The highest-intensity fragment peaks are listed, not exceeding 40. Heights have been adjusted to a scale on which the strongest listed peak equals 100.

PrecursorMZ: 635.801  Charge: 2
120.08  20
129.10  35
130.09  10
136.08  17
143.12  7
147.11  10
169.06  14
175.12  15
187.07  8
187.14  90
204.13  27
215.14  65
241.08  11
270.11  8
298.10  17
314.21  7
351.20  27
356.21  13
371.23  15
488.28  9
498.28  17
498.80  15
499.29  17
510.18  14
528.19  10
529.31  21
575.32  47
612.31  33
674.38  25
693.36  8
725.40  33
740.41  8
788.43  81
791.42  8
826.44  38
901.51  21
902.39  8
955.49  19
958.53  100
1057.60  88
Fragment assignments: 147.11 is y1, 204.13 is y2, 351.20 is y3, 498.28 is y4, 612.31 is y5, 725.40 is y6, 826.44 is y7, 955.49 is y8, 187.07 is b2, 129.10 is y1-H2O, 130.09 is y1-NH3, 169.06 is b2-H2O, 298.10 is b3-H2O, 528.19 is b5-H2O, 902.39 is b8-H2O, 120.08 is imm. F
Top hit: EGEETLNFFGK (0.99)
PTMs: none | Elemental formula: C57H83N13O20 | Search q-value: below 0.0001 | Observed mass: 1269.587 Da | Order taken from the database: E1-G2
Apparently also in the isolation window: TIVGINVSALER [z=2] - 175.12 is y1, 215.14 is b2, 314.21 is b3, 371.23 is b4, 488.28 is y4, 575.32 is y5, 674.38 is y6, 788.43 is y7, 901.51 is y8, 958.53 is y9, 1057.60 is y10

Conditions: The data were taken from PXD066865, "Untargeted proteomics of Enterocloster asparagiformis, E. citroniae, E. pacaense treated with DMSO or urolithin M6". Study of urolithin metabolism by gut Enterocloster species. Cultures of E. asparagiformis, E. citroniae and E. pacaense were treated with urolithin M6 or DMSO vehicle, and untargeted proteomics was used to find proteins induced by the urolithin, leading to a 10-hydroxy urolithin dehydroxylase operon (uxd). Conditions of this sample: material: cell lysate; treatment: vehicle (DMSO); time: 4 h. The proteins underwent trypsin digestion. The measurements were made on Orbitrap Fusion.